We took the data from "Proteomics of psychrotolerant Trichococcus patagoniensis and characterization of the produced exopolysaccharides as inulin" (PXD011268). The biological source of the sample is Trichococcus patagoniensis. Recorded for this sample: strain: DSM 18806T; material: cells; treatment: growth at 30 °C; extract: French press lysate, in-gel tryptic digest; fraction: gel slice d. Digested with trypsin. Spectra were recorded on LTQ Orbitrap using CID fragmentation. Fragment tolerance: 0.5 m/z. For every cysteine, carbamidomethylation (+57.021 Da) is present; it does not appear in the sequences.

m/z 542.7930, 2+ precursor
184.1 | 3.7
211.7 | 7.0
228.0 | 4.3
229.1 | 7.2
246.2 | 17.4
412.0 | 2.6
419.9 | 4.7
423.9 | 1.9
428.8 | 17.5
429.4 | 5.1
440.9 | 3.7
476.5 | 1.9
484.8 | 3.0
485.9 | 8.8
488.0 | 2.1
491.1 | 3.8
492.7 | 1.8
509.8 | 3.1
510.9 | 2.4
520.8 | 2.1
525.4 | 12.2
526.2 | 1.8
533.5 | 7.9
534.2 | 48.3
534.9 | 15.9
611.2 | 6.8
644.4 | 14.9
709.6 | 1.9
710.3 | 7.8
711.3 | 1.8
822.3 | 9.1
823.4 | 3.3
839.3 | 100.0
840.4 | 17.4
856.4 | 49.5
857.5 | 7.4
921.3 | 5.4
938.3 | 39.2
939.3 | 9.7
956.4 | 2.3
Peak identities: 228.0 y2-H2O, 246.2 y2, 428.8 y7²⁺, 485.9 y8²⁺, 644.4 y5, 710.3 b6, 711.3 b6 M+1, 822.3 b7-NH3, 823.4 b7-NH3 M+1, 839.3 b7, 840.4 b7 M+1, 856.4 y7, 857.5 y7 M+1, 938.3 b8, 939.3 b8 M+1
Candidate: NNPDRLEVK, probability 0.99
Formula: C45H77N15O16
Precursor error: +3.8 ppm
Intensity explained: 66%
Protein: Large ribosomal subunit protein bL33 (rpmG, A0A2T5ILD9)
Precursor neutral mass: 1083.571 Da
Stretches of unproven order: P3-D4, R5-L6